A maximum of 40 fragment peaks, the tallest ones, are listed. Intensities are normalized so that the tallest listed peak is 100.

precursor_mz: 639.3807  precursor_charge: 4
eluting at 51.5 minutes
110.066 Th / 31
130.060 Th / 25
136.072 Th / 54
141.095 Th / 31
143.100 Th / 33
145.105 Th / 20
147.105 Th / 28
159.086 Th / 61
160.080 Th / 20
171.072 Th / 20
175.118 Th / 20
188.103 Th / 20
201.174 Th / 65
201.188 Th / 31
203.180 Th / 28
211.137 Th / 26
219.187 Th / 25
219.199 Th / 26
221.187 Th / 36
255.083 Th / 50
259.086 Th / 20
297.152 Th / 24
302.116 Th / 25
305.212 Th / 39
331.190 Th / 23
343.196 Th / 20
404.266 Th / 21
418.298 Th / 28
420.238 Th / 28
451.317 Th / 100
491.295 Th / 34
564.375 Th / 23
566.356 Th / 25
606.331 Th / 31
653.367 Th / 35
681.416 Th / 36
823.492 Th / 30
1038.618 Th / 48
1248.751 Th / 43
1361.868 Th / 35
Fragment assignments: 305.212 -> whole tag, 451.317 -> y1, 491.295 -> b1, 566.356 -> y2, 606.331 -> b2, 653.367 -> y3, 681.416 -> b6++, 823.492 -> y5, 1038.618 -> b3, 1248.751 -> b5
Potential peptides:
1. (+304.21)-WDK(+304.21)PILLAWGLSDK(+304.21) - confident, 99%
Formula: C100[13C]21H192N27[15N]3O29
Theoretical neutral mass: 2553.5087 Da
Precursor error: -5.9 ppm
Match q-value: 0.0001
Observed mass: 2553.494 Da
Stretches of unproven order: P4-I5, L7-W9, G10-L11

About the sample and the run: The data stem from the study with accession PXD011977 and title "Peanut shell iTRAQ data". The origin of the sample is Arachis hypogaea. Sample details: run type: fraction series; material: shell; extract: high-pH reversed-phase peptide fraction; itraq channels: mixed treatment conditions. Protease used: trypsin. Instrument | TripleTOF 5600.